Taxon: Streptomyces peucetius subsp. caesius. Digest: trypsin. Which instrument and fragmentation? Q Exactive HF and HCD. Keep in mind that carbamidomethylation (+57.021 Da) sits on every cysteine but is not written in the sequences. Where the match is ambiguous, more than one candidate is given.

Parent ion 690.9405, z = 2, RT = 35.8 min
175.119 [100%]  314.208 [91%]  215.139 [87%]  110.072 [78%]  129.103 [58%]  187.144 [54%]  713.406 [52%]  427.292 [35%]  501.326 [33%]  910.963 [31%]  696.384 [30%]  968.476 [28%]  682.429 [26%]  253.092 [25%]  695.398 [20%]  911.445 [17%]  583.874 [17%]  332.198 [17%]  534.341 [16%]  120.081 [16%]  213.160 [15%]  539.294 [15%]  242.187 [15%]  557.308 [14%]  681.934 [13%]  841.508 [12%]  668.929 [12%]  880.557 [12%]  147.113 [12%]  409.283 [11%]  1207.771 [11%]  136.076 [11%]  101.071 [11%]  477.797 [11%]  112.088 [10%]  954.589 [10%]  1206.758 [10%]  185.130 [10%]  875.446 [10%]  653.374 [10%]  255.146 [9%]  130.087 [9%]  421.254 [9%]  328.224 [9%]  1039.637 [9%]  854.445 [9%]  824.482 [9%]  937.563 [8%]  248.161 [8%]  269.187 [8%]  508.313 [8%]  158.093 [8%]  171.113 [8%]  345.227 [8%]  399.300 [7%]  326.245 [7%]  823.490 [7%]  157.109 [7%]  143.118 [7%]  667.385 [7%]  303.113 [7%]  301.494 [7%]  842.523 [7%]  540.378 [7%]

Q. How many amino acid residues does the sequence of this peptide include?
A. Its length is 12 residues.

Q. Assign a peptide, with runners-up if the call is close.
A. TLVLLKPDAVRR (0.99)

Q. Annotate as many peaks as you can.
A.
112.088: imm. R-NH3
143.118: internal AV-CO
157.109: y1-H2O
158.093: y1-NH3
171.113: internal AV
175.119: y1
187.144: a2
213.160: internal LV
215.139: b2
242.187: internal LK
314.208: b3
326.245: internal LVL
399.300: a4
409.283: b4-H2O
421.254: y7(2+)
427.292: b4
477.797: y8(2+)
501.326: y4
534.341: y9(2+)
539.294: internal PDAVR
540.378: b5
583.874: y10(2+)
681.934: precursor-H2O(2+)
682.429: precursor-NH3(2+)
695.398: y6-H2O
696.384: y6-NH3
713.406: y6
823.490: y7-H2O
824.482: y7-NH3
841.508: y7
880.557: b8
937.563: y8-NH3
954.589: y8
1206.758: b11
1207.771: b11 iso1

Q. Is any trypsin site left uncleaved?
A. Missed cleavage count: 1; located after R11.